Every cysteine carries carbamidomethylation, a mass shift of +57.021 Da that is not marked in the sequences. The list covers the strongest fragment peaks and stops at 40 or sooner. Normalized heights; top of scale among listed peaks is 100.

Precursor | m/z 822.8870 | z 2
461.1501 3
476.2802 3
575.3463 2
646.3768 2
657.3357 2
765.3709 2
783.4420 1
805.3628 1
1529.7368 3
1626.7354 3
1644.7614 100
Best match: DSEEIQCHAVSTLR - 90%
Calculated mass: 1643.7573 Da | Error: +1.3 ppm | Backbone bonds with an ion: 7 of 13 | Protein match: Vacuolar protein 8 (VAC8, P39968) | Observed mass: 1643.759 Da | Order not shown by the fragments: S2-E3, I5-C7, S11-R14
Ion assignments: {"461.1501": "b_4", "476.2802": "y_4", "575.3463": "y_5", "646.3768": "y_6", "657.3357": "y_11 2+", "765.3709": "y_13 2+", "783.4420": "y_7", "1529.7368": "y_13", "1644.7614": "precursor"}

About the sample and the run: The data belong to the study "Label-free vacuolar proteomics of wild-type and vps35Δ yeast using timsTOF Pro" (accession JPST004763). The sample was prepared from Saccharomyces cerevisiae. The sample: strain: BY4741; material: isolated vacuoles; genotype: wild type; time: stationary phase. Digestion protease: trypsin. Note that the instrument was timsTOF Pro.